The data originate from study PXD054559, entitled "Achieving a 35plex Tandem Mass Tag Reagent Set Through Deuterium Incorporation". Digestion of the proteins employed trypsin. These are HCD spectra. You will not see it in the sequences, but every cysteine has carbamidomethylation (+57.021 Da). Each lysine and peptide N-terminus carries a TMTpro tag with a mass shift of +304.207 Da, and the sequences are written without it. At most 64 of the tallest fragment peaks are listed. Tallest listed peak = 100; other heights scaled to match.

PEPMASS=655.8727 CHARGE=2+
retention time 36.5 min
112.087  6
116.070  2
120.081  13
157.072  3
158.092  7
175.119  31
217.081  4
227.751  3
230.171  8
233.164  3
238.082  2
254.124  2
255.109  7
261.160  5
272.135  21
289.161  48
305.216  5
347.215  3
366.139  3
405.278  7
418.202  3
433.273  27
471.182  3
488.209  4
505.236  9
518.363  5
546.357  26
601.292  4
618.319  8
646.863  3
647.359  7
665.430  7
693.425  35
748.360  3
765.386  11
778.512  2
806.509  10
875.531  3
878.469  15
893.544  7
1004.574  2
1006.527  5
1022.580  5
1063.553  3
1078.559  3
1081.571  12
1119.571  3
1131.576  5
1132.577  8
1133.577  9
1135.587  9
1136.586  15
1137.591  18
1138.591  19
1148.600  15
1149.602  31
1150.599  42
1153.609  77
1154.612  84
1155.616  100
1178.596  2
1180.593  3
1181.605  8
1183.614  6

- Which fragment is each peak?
  112.087 = immonium R-NH3 | 120.081 = immonium F | 158.092 = y1-NH3 | 175.119 = y1 | 272.135 = y2-NH3 | 289.161 = y2 | 305.216 = cleaved tag | 405.278 = a1 | 418.202 = y3 | 433.273 = b1 | 488.209 = y4-NH3 | 505.236 = y4 | 518.363 = a2 | 546.357 = b2 | 601.292 = y5-NH3 | 618.319 = y5 | 646.863 = p-H2O++ | 647.359 = p-NH3++ | 665.430 = a3 | 693.425 = b3 | 748.360 = y6-NH3 | 765.386 = y6 | 778.512 = a4 | 806.509 = b4 | 875.531 = b5-H2O | 878.469 = y7 | 893.544 = b5 | 1004.574 = b6-H2O | 1022.580 = b6

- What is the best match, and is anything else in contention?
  {"QLFLSENR": "very high"}

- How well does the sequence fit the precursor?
  Calculated m/z 655.8730 implies an error of -0.5 ppm.

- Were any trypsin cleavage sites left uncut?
  None.